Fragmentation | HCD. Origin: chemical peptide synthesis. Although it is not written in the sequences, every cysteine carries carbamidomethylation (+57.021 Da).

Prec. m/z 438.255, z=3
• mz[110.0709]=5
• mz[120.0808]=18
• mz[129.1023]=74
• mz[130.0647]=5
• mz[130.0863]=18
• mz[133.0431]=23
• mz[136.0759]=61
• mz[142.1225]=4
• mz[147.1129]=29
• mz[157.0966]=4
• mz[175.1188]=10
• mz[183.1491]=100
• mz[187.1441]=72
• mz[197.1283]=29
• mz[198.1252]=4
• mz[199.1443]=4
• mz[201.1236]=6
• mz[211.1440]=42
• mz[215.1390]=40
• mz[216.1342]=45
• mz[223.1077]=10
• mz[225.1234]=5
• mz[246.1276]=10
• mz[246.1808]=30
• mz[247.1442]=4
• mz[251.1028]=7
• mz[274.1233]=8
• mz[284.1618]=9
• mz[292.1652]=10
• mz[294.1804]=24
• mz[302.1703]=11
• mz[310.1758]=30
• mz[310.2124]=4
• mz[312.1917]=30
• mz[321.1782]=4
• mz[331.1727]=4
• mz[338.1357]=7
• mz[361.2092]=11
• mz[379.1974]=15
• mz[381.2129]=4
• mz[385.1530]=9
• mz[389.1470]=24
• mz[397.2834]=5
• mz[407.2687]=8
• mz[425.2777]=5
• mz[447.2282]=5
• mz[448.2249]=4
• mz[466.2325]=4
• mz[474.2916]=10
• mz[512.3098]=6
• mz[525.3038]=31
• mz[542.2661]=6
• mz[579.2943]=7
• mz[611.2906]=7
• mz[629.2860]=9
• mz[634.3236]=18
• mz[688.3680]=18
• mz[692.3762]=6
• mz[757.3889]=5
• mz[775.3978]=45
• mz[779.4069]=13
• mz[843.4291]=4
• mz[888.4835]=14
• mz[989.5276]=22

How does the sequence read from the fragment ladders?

Precursor m/z = 438.255, charge = 3+, neutral mass = 1311.743 Da.

Beginning at water plus a proton (19.018), read the y ions from the C-terminus:
y1 147.1129: +128.0951 = K
y2 310.1758: +163.0629 = Y
y4 525.3038: +215.1280 = a gap that could be K + S
y5 688.3680: +163.0642 = Y
y6 775.3978: +87.0298 = S
y7 888.4835: +113.0857 = L/I
y8 989.5276: +101.0441 = T
From the last y ion to the intact peptide (MH+): 323.22 = an unassigned stretch

b series, N-terminal residue first, counted from a proton (1.007):
b2 211.1440: +210.1367 = a gap that could be L/I + P
b4 425.2777: +214.1337 = a gap that could be L/I + T

From b 211.1440, y 989.5276 and the neutral mass: 113.09 = L/I

Combined: {210.1367}LTLSY{215.1280}YK. These steps give only the mass of each gap. L stands for leucine or isoleucine, which have the same mass.

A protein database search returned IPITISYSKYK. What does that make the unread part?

- IP: calculated 210.137, observed 210.1367
- SK: calculated 215.127, observed 215.1280
The peptide's calculated mass is 1311.744 Da.

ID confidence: confident, 99%
Matched peaks:
129.1023  y1-H2O
130.0863  y1-NH3
136.0759  Imm-Y
147.1129  y1
183.1491  a2
211.1440  b2
284.1618  int TIS-H2O
292.1652  y2-H2O
294.1804  int PIT-H2O
302.1703  int TIS
310.1758  y2
312.1917  int PIT
338.1357  int SYS
379.1974  y6-H2O++
397.2834  a4
407.2687  b4-H2O
425.2777  b4
466.2325  int SYSK
512.3098  int PITIS
525.3038  y4
688.3680  y5
757.3889  y6-H2O
775.3978  y6
888.4835  y7
989.5276  y8